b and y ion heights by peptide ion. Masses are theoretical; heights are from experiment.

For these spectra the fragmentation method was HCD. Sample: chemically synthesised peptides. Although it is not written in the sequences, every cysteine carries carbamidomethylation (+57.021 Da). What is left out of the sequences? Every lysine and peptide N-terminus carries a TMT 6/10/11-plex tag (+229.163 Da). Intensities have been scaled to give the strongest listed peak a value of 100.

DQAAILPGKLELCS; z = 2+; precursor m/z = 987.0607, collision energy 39
266.081	4	y2
345.197	43	b1
473.256	34	b2
544.293	47	b3
566.815	1	y8 2+
615.330	100	b4
676.919	17	b9 2+
728.414	59	b5
733.461	8	b10 2+
797.982	21	b11 2+
841.498	33	b6
854.524	3	b12 2+
934.539	2	b13 2+
1035.571	5	y7
1132.623	36	y8
1245.707	9	y9
1429.829	2	y11

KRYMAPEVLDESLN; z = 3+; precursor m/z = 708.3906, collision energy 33
133.061	70	y1
246.145	24	y2
294.218	1	b1 2+
333.177	3	y3
372.268	2	b2 2+
453.800	1	b3 2+
519.320	3	b4 2+
554.839	9	b5 2+
587.428	1	b1
603.365	2	b6 2+
667.886	73	b7 2+
717.421	82	b8 2+
773.963	46	b9 2+
831.476	100	b10 2+
895.997	45	b11 2+
939.513	48	b12 2+
996.055	5	b13 2+
1108.670	2	b5

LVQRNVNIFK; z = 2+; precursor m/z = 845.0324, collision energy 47
343.254	100	b1
376.276	38	y1
442.323	54	b2
523.344	16	y2
570.381	32	b3
636.428	6	y3
726.482	10	b4
750.471	4	y4
840.525	5	b5
939.594	3	b6
1053.637	6	b7

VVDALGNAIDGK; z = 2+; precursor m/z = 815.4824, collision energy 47
329.239	63	b1
376.276	10	y1
428.307	18	b2
433.297	61	y2
543.334	100	b3
548.324	14	y3
614.371	31	b4
661.408	5	y4
727.455	10	b5
732.445	4	y5
784.477	9	b6
846.488	1	y6
898.520	10	b7
903.510	3	y7
969.557	2	b8
1087.631	1	y9